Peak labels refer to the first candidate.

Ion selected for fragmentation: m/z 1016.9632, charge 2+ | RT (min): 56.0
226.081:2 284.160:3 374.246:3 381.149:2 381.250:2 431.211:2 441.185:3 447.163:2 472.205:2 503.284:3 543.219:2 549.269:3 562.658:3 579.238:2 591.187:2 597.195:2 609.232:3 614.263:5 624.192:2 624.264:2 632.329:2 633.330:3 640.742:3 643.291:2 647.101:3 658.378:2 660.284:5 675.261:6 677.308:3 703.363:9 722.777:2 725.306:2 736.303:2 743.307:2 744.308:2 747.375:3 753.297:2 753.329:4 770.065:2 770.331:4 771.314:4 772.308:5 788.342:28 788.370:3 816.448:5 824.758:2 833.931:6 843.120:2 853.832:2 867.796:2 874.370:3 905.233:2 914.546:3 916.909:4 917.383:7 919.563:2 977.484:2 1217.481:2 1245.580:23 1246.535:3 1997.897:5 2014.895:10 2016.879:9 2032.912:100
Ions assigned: 374.25 y3; 503.28 y4; 632.33 y5; 703.36 y6; 816.45 y7; 1245.58 y11; 916.91 y16++; 431.21 b4; 660.28 b6; 788.34 b7; 1217.48 b11; 284.16 b3-H2O; 770.33 b7-H2O; 771.31 b7-NH3; 2032.91 p; 614.26 int PDGC(cam)LA
Top candidate: ISTEDNQPDGC(cam)LAEENLK (99%)
Modifications: carbamidomethylation on C11; Molecular formula: C82H133N23O35S; Theoretical neutral mass: 2031.9055 Da; Precursor mass error: +3.1 ppm; Matched intensity: 58%; Protein: Uncharacterized protein C12B10.02c (SPAC12B10.02c, Q10436); Measured neutral mass: 2031.912 Da; Order not fixed by the main ion series: I1-S2, T3-E4, D5-N6, P8-C11, N16-K18

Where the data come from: organism=Schizosaccharomyces pombe 927. The sample: material: mitochondria; extract: anti-cMyc immunoprecipitate. Proteolysis: trypsin. MS instrument: timsTOF Pro.